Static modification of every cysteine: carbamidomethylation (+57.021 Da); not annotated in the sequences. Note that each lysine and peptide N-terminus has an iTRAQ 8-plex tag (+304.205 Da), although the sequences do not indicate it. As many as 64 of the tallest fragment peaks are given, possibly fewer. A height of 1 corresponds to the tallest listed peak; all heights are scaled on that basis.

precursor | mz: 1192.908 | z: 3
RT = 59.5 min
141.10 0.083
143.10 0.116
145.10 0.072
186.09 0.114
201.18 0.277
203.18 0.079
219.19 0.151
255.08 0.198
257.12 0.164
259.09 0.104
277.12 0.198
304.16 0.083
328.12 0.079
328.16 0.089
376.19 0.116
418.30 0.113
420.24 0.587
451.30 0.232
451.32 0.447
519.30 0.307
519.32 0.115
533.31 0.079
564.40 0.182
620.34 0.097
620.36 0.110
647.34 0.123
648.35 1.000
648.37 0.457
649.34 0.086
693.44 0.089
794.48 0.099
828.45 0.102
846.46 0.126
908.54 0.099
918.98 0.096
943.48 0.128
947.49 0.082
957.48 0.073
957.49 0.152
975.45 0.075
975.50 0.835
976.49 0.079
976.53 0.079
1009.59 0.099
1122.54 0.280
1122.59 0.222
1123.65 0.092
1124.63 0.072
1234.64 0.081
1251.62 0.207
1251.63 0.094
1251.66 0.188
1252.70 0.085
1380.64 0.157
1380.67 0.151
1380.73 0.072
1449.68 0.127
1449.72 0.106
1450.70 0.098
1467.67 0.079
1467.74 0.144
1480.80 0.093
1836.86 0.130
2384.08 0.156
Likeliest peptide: DVEPTEFEESIGQALFDLENTNTELK (confidence 99%)
Modifications: only the fixed ones
Formula: C143[13C]14H246N36[15N]2O56
Explained intensity: 57%
Bond coverage: 17 of 25
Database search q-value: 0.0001
Protein: 40S ribosomal protein S7 (Ahy_A05g023014, A0A445D2N6)
Position in protein: 13-38
Protein's organism: Arachis hypogaea
Order taken from the database: P4-T5, I11-A14, L15-F16, D17-N20
Fragment matches: int(GQ) (186.09); int(GQA) (257.12); int(EE) (259.09); int(EF) (277.12); int(LFD) (376.19); b1 (420.24); y1 (451.32); b2 (519.30); y2 (564.40); a3 (620.36); b3 (648.35); y3 (693.44); y4 (794.48); b5-H2O (828.45); b5 (846.46); y5 (908.54); a6 (947.49); b6-H2O (957.48); b6 (975.50); y6 (1009.59); b7 (1122.54); y8-H2O (1234.64); b8 (1251.62); b9 (1380.64); b10-H2O (1449.68); b10 (1467.67); y10 (1480.80); b14 (1836.86)

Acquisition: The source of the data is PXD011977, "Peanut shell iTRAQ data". The sample was prepared from Arachis hypogaea. The protease here was trypsin. Spectra from TripleTOF 5600.